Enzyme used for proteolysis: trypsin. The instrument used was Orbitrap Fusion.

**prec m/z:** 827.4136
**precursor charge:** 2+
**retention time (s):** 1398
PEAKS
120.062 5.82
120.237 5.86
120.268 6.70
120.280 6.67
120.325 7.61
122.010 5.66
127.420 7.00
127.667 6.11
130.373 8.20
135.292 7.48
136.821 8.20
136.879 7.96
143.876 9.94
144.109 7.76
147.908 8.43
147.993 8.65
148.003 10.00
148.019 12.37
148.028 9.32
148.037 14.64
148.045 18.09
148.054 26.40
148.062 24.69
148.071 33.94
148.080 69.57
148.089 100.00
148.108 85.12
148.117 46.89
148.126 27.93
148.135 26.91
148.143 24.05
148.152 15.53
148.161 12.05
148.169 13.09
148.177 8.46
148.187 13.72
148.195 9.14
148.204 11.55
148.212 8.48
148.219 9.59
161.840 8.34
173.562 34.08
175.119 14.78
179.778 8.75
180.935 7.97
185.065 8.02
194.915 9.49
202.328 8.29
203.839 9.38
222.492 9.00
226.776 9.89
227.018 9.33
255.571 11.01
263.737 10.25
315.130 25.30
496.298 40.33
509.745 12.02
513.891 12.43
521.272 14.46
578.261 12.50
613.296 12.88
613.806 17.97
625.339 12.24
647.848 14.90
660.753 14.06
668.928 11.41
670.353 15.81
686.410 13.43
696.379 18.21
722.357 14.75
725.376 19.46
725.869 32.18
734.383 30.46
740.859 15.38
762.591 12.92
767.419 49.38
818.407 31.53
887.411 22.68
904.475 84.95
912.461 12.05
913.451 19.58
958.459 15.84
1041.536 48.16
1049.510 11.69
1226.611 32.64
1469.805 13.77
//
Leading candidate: ADQLGQHHAAEHALR [almost certain, 99%]
Modified residues: none
Formula: C69H108N26O22
Theoretical neutral mass: 1652.8131 Da
Precursor error: -0.3 ppm
Explained intensity: 33%
Cleavages seen: 10 of 14
Order taken from the database: A1-D2, G5-Q6, H12-L14
Fragment annotation: 904.48 = y8; 767.42 = y7; 1041.54 = y9; 496.30 = y4; 1226.61 = y11; 725.87 = y13-NH3^2; 818.41 = p-H2O^2; 734.38 = y13^2; 315.13 = b3; 887.41 = b8; 725.38 = y13-H2O^2; 696.38 = y6; 613.81 = y11^2; 958.46 = b9; 670.35 = y12^2; 175.12 = y1; 521.27 = y9^2; 613.30 = b6; 625.34 = y5